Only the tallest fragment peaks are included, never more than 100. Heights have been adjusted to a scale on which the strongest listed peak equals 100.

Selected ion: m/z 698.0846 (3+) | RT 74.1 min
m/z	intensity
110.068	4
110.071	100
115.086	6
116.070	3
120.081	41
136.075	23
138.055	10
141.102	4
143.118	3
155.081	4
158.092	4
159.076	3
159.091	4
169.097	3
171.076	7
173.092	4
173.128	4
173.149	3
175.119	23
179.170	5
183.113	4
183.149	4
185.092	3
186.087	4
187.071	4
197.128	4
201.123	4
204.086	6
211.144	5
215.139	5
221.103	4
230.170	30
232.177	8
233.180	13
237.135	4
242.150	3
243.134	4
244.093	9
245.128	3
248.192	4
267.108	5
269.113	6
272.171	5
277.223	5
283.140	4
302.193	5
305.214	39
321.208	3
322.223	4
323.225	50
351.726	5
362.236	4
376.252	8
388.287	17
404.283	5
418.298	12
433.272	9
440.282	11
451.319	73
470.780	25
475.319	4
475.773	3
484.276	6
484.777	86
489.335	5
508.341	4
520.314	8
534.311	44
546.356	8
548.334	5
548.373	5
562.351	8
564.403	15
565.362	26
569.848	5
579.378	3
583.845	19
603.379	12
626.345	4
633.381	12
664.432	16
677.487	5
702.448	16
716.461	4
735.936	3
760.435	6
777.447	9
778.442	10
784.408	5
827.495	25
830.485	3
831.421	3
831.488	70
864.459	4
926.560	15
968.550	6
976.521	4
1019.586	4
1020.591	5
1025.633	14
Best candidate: [TMTpro]-QIGVEHVVVYVNK[TMTpro] (high, 99%)
Modifications: a TMTpro tag on the N-terminus and a TMTpro tag on K13; Chemical formula: C84[13C]14H160N20[15N]4O25; Calculated monoisotopic mass: 2091.2338 Da; Precursor mass error: -0.9 ppm; Matched intensity: 53%; Cleavages seen: 12 of 12; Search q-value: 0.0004; Precursor neutral mass: 2091.232 Da; Order not fixed by the main ion series: none
Interpreted peaks:
110.071 → H immonium
136.075 → Y immonium
237.135 → internal HV
267.108 → internal EH
305.214 → tag ion
433.272 → b1
451.319 → y1
475.773 → b6-H2O++
484.777 → b6++
534.311 → b7++
546.356 → b2
548.334 → y2-NH3
565.362 → y2
583.845 → b8++
603.379 → b3
633.381 → b9++
664.432 → y3
702.448 → b4
827.495 → y4
830.485 → y12++
831.488 → b5
926.560 → y5
968.550 → b6
1025.633 → y6

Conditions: Material from Homo sapiens was analysed. Digestion of the proteins employed trypsin. Mass spectrometer Orbitrap Exploris 480, fragmentation HCD.